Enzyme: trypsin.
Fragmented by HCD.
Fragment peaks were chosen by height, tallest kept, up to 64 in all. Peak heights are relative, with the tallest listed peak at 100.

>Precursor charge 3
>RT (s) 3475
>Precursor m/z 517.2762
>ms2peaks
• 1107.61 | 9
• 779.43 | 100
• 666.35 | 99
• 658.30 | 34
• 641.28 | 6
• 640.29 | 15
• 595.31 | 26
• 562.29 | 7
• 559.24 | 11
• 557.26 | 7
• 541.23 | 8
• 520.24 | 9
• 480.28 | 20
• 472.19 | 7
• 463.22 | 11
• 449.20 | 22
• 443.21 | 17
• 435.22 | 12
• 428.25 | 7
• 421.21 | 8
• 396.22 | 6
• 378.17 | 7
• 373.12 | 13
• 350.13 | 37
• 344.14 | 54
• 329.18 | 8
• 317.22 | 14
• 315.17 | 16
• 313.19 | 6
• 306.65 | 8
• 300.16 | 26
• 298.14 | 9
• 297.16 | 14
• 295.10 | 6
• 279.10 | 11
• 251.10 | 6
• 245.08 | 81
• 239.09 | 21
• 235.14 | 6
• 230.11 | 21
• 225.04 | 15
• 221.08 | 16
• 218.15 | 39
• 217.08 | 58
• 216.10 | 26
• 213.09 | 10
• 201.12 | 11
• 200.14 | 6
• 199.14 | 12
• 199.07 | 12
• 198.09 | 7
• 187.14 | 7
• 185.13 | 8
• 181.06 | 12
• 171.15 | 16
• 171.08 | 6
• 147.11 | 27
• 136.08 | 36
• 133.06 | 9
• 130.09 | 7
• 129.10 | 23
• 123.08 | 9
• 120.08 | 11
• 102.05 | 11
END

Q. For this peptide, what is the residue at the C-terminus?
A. Lysine (K)

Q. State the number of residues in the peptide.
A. The peptide is 14 residues long.

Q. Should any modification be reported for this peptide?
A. No.

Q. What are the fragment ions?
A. y1 +K 147.11, y2 +A 218.15, y3 +V 317.22, y4 +Y 480.28, y5 +D 595.31, y6 +A 666.35, y7 +I 779.43, y10 +NTL 1107.61, b2 +DE 245.08, b3 +V 344.14, b4 +V 443.21, b5 +N 557.26, b6 +T 658.30, y1-H2O 129.10, y1-NH3 130.09, y2-H2O 200.14, y2-NH3 201.12, b6-H2O 640.29, b6-NH3 641.28, a2 217.08, internal VV-CO 171.15, internal IA 185.13, internal NT-H2O 198.09, internal VV 199.14, internal NT 216.10, internal DY-CO 251.10, internal DY 279.10, internal VNT-H2O 297.16, internal IAD 300.16, internal VVN 313.19, internal VNT 315.17, internal NTL 329.18, internal ADY 350.13, internal DYV 378.17, internal VNTL 428.25, internal ADYV 449.20, internal IADY 463.22, imm. E 102.05, imm. Y 136.08

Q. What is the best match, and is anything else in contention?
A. DEVVNTLIADYVAK
ID confidence: confident
Other possibilities: n/a

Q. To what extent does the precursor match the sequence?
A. Against the calculated m/z of 517.2751, the error is +2.1 ppm.

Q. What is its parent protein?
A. Collectin-10 (Colec10, Q8CF98), residues 188 to 201.